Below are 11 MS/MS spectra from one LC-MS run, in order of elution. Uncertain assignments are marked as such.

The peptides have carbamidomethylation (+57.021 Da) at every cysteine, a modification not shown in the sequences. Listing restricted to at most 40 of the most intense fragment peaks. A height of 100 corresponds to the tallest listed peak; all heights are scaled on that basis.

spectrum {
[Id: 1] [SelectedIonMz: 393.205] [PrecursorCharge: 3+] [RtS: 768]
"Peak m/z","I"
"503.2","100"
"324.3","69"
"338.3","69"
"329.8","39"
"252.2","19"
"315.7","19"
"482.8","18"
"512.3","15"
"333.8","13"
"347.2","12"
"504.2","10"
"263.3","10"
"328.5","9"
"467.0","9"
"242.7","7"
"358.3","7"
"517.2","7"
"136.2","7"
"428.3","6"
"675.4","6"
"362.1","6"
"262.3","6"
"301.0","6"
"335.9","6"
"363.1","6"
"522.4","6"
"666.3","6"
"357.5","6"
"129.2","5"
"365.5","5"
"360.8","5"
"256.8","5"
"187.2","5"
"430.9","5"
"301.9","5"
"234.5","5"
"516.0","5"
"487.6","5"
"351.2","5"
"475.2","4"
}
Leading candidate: KQTGPYAGEAR (prob. 85%); alternatively none of these (prob. 15%)
Fragment annotation: 503.2 y5, 338.3 b6²⁺, 252.2 y5²⁺, 512.3 b5, 333.8 y6²⁺, 504.2 y5 13C, 467.0 b9²⁺, 358.3 b3, 136.2 immonium Y, 675.4 b6, 666.3 y6, 256.8 b5²⁺

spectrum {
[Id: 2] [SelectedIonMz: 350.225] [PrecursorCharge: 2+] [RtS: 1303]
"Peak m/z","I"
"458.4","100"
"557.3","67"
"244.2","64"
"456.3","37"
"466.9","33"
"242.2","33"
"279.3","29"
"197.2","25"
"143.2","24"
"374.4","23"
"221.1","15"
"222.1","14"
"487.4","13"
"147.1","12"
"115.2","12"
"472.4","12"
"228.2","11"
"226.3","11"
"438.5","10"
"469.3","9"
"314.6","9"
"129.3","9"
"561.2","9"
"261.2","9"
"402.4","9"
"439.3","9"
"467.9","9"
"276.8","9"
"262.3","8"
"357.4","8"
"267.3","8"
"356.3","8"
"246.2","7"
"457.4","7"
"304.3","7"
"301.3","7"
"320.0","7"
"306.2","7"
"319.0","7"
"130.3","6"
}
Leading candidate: IAGTIPK (prob. 70%); alternatively AAVPTIK (prob. 10%); alternatively none of these (prob. 20%)
More than one sequence is compatible with the scan.
Fragment annotation (best match): 458.4 y4, 244.2 y2, 456.3 b5, 242.2 b3, 147.1 y1, 226.3 y2-H2O, 357.4 y3, 457.4 b5 13C

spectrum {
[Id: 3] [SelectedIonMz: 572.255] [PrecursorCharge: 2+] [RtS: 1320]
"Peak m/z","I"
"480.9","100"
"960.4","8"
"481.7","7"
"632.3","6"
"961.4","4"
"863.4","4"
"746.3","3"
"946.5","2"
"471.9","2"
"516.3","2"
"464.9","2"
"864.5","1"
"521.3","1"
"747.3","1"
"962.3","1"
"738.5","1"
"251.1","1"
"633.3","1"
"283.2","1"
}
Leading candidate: EM(+15.99)ETRSDFL (prob. 60%); alternatively none of these (prob. 40%)
Fragment annotation: 480.9 y4, 481.7 y4 13C

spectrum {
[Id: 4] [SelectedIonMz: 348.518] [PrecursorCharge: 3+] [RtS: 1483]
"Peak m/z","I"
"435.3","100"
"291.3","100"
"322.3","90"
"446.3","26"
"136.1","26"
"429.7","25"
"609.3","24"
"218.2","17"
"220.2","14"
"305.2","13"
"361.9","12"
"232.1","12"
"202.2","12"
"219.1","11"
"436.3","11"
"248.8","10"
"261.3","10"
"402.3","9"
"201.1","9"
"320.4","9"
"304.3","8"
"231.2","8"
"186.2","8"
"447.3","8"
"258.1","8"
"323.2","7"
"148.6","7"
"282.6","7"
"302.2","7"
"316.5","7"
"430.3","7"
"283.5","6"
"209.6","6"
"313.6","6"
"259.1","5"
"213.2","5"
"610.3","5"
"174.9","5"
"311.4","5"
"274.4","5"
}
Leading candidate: GKYPYIM(+15.99)R (prob. 99%)
Fragment annotation: 435.3 y3, 322.3 y2, 446.3 b4, 136.1 immonium Y, 429.7 y6²⁺, 609.3 b5, 218.2 y3²⁺, 305.2 b5²⁺ or y2-NH3, 361.9 b6²⁺, 436.3 y3 13C, 186.2 b2, 447.3 b4 13C, 610.3 b5 13C

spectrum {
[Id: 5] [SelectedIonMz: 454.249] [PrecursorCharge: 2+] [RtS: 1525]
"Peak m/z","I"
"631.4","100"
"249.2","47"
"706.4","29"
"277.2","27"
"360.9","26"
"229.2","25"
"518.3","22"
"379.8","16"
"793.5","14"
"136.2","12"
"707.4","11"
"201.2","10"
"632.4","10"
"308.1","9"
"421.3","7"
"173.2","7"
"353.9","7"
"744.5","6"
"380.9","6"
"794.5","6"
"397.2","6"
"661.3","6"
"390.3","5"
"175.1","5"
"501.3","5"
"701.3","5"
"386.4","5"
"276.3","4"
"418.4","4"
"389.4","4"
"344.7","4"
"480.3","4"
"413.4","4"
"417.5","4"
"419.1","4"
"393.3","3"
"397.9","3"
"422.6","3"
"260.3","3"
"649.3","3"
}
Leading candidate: IYLQNEK (prob. 90%)
Fragment annotation: 631.4 y5, 249.2 a2, 277.2 b2, 518.3 y4 or b4, 136.2 immonium Y, 632.4 b5, 744.5 b6-NH3, 276.3 y2

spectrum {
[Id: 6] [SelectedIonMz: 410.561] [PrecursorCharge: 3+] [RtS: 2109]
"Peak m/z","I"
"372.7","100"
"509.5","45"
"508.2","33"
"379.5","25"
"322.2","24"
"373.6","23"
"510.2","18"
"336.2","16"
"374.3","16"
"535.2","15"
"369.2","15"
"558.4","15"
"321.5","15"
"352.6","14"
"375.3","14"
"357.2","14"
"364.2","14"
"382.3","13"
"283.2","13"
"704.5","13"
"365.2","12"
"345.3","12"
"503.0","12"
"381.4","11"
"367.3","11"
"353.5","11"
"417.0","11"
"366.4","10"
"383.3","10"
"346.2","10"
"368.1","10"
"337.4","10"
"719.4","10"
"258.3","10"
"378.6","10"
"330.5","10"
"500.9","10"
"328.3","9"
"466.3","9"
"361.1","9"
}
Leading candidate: NPSVKPVDAFR (prob. 99%)
Fragment annotation: 372.7 y10³⁺, 509.5 y9²⁺, 508.2 y4, 322.2 y2, 558.4 y10²⁺, 704.5 y6 or b7-H2O, 417.0 y7²⁺, 466.3 y8²⁺

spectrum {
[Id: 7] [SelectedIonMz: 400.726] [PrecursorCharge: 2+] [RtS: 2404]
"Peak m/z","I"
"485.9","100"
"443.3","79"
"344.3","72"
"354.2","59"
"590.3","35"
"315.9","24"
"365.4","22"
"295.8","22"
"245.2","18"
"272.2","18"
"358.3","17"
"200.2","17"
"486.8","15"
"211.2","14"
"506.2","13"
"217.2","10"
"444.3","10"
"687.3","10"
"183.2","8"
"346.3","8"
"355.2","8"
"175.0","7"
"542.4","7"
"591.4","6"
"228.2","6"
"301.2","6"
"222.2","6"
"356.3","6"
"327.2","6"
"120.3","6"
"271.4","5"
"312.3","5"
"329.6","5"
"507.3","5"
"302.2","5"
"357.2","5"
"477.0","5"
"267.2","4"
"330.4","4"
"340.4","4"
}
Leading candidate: LPFPGNR (prob. 80%); alternatively none of these (prob. 20%)
Fragment annotation: 443.3 y4, 344.3 y6²⁺, 590.3 y5, 295.8 y5²⁺, 272.2 y2-NH3, 358.3 b3, 211.2 b2, 444.3 y4 13C, 687.3 y6, 183.2 a2, 346.3 y3, 175.0 y1, 591.4 y5 13C, 222.2 y4²⁺, 120.3 immonium F, 340.4 b3-H2O

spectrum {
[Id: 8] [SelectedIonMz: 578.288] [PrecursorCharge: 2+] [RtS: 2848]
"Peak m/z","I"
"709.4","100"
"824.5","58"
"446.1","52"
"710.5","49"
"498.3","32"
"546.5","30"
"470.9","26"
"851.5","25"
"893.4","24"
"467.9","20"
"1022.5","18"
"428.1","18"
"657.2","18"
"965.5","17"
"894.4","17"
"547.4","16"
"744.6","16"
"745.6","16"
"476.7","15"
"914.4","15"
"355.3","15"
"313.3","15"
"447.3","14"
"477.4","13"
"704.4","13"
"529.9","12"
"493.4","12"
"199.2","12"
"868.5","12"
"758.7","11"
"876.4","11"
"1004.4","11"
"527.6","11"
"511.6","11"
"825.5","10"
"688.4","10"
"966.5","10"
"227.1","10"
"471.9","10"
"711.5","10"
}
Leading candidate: SSSSPTSAYLR (prob. 90%)
Fragment annotation: 446.1 b5, 428.1 b5-H2O, 447.3 b5 13C, 868.5 b9, 876.4 y8-H2O

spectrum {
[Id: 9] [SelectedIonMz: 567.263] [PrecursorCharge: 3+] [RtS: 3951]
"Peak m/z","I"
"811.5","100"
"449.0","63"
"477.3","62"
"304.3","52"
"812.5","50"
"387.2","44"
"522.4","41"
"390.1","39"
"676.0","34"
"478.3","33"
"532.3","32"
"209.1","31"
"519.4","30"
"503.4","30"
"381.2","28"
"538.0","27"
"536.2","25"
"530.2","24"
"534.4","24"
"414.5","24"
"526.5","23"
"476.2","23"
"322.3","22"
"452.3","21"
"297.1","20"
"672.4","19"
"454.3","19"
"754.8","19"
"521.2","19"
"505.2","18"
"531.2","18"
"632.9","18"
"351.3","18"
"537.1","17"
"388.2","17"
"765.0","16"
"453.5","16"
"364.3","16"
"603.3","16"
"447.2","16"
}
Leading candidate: none found

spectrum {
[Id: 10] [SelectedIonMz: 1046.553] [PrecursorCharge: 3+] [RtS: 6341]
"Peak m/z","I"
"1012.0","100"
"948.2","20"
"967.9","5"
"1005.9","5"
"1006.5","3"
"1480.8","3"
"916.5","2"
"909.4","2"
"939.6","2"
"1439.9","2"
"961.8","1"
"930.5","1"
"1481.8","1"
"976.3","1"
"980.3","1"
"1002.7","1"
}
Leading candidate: GKRGLFVFPLQSLVTGASYSYSWM(+15.99)SLAR (prob. 60%); alternatively none of these (prob. 40%)
Fragment annotation: 1012.0 y18²⁺ or b19²⁺, 948.2 y17²⁺

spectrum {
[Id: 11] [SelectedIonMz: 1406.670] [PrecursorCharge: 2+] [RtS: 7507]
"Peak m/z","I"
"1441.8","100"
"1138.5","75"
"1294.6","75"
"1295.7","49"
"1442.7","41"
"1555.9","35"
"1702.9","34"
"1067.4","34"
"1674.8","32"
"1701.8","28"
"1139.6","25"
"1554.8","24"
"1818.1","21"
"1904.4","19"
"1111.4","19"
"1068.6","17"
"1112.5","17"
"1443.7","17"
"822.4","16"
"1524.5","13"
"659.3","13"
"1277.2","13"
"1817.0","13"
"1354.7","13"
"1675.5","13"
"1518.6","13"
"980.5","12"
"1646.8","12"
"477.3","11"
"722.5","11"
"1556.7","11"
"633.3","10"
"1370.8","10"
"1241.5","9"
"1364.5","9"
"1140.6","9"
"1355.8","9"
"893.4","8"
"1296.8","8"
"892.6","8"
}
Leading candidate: FNKQDFESDFIFGVASSAYQIEGGR (prob. 99%)
Fragment annotation: 1441.8 y14, 1138.5 y11, 1294.6 y13, 1295.7 y13 13C, 1442.7 y14 13C, 1702.9 y16 13C, 1067.4 y10, 1674.8 b14, 1701.8 y16, 1139.6 y11 13C, 1554.8 y15, 1111.4 b9, 1068.6 y10 13C, 822.4 y7, 659.3 y6, 1817.0 y17, 1354.7 b11-NH3, 1518.6 b12, 980.5 y9, 1646.8 a14, 633.3 b5, 1241.5 b10-NH3, 1355.8 b11-NH3 13C, 893.4 y8

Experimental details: Sample origin: Arabidopsis thaliana. Protein digestion was performed with trypsin. Instrument: LTQ Orbitrap Velos (fragmentation by CID). Fragment masses are of low resolution, good to about 0.5 m/z.